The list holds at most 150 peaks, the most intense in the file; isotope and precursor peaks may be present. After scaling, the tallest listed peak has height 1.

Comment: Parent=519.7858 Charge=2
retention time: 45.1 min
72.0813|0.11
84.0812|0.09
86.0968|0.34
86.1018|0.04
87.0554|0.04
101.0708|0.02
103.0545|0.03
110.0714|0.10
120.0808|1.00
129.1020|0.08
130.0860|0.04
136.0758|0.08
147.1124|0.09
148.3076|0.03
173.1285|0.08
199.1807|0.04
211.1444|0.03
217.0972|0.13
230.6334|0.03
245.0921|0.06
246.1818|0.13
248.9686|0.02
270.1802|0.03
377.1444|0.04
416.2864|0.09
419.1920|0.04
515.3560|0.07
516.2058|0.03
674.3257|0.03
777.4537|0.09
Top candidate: FNDFVGIVK
Confidence: secure
Formula: C50H75N11O13
Error: +2.4 ppm
Matched intensity: 77%
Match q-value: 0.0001
What each peak is: 72.0813 is imm. V; 84.0812 is imm. K-NH3; 86.0968 is imm. L/I; 87.0554 is imm. N; 120.0808 is imm. F; 129.1020 is y1-H2O; 130.0860 is y1-NH3; 147.1124 is y1; 245.0921 is b2-NH3; 246.1818 is y2; 270.1802 is internal VGI; 377.1444 is b3; 416.2864 is y4; 419.1920 is internal DFVG; 515.3560 is y5; 777.4537 is y7

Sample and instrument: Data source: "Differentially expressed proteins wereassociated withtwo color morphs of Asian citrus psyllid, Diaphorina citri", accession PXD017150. The biological material was derived from Diaphorina citri. For digestion, trypsin was used. The instrument in this experiment was Q Exactive.